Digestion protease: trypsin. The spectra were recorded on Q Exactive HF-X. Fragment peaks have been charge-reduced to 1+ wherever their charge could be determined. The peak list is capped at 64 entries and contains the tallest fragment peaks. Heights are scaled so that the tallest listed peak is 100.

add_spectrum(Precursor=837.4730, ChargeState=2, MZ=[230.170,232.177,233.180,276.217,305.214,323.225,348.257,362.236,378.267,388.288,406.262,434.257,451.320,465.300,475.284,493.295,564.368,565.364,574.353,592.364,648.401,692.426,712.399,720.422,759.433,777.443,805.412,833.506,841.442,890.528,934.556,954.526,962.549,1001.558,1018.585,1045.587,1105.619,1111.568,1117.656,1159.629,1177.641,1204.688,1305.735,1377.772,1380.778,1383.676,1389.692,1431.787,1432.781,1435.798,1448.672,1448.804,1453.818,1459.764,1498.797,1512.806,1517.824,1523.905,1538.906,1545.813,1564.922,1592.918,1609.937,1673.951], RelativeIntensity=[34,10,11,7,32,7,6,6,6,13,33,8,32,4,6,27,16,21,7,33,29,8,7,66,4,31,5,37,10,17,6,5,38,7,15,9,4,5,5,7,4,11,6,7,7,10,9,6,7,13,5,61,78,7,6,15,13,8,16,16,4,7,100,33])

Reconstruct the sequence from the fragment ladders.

The precursor, m/z 837.4730 with charge state 2+, has neutral mass 1672.931 Da.

y series read C-terminus first; origin at water plus a proton (19.018):
y1 451.320: +432.302 = K(+304.21)
y2 565.364: +114.044 = N
y3 712.399: +147.035 = M(+15.99)
y4 841.442: +129.043 = E
y5 954.526: +113.084 = L/I
From the final y ion to the whole peptide (MH+): 719.41 = a gap (residues unknown)

b ions, from the N-terminus, starting at a proton (1.007):
b1 406.262: +405.255 = T with the terminal +304.21
b2 493.295: +87.033 = S
b3 592.364: +99.069 = V
b4 720.422: +128.058 = Q
b5 833.506: +113.084 = L/I
b6 962.549: +129.043 = E
What is left from the last b ion to MH+ less water: 693.38 = a gap (residues unknown)

Answer: the peptide is [TMTpro]-TSVQIEM[Oxidation]NK[TMTpro], with calculated mass 1672.932 Da. The masses do not tell L from I, so that choice is not read from the ladders.

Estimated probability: 99%
Peak annotations: 720.422 [b4] | 962.549 [b6] | 833.506 [b5] | 406.262 [b1] | 1673.951 [parent] | 592.364 [b3] | 451.320 [y1] | 305.214 [cleaved tag] | 777.443 [y4-CH4SO] | 648.401 [y3-CH4SO] | 493.295 [b2] | 565.364 [y2] | 890.528 [y5-CH4SO] | 564.368 [a3] | 1018.585 [y6-CH4SO] | 1204.688 [y8-CH4SO] | 841.442 [y4] | 1045.587 [b7-CH4SO] | 692.426 [a4] | 1159.629 [b8-CH4SO] | 574.353 [b3-H2O] | 712.399 [y3] | 378.267 [a1] | 934.556 [a6] | 475.284 [b2-H2O] | 954.526 [y5] | 1117.656 [y7-CH4SO] | 465.300 [a2]